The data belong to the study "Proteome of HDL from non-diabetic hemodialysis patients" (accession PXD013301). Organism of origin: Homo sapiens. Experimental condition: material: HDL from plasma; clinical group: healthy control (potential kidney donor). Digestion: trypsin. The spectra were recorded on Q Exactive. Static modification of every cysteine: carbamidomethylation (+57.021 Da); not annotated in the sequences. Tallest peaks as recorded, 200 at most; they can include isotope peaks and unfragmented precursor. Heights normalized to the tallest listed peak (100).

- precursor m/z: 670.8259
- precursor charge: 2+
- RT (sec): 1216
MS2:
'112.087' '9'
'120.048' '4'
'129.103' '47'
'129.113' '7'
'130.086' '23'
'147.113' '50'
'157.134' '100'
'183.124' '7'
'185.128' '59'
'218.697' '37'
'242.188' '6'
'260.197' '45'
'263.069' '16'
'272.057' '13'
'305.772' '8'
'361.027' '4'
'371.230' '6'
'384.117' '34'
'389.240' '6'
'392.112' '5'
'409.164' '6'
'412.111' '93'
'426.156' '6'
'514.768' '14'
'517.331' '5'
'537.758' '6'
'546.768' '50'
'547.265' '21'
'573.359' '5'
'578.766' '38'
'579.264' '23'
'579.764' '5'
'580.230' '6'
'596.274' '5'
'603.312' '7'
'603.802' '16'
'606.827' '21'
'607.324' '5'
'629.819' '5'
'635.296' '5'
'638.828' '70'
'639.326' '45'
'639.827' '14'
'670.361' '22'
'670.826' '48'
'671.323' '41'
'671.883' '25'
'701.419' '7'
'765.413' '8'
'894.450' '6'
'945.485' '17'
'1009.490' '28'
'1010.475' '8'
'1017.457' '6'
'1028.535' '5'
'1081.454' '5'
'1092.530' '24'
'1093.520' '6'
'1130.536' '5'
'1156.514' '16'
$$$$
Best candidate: ALM(+15.99)DETM(+15.99)KELK
Match probability: 0.99
Modifications: oxidation on M3 and oxidation on M7; Elemental formula: C55H97N13O21S2; Backbone bonds with an ion: 9 of 10; From protein: Apolipoprotein E (APOE, P02649); Position in protein: 80-90; Measured neutral mass: 1339.637 Da
Ion assignments: 157.134 a2 | 638.828 precursor-CH4SO++ | 185.128 b2 | 546.768 y9-CH4SO++ | 147.113 y1 | 670.826 precursor++ | 129.103 y1-H2O | 260.197 y2 | 639.326 precursor-CH4SO++ isotope | 671.323 precursor++ isotope | 578.766 y9++ | 1009.490 y8 | 1092.530 y9-CH4SO | 130.086 y1-NH3 | 579.264 y9++ isotope | 547.265 y9-CH4SO++ isotope | 945.485 y8-CH4SO | 1156.514 y9 | 263.069 int(M(+15.99)D) | 639.827 precursor-CH4SO++ 2nd isotope | 765.413 y6 | 701.419 y6-CH4SO | 1017.457 b9-CH4SO | 371.230 y3-H2O | 894.450 y7 | 389.240 y3 | 242.188 y2-H2O | 517.331 y4 | 579.764 y9++ 2nd isotope | 1130.536 b10-CH4SO | 392.112 int(M(+15.99)DE) | 635.296 y10++ | 1081.454 b9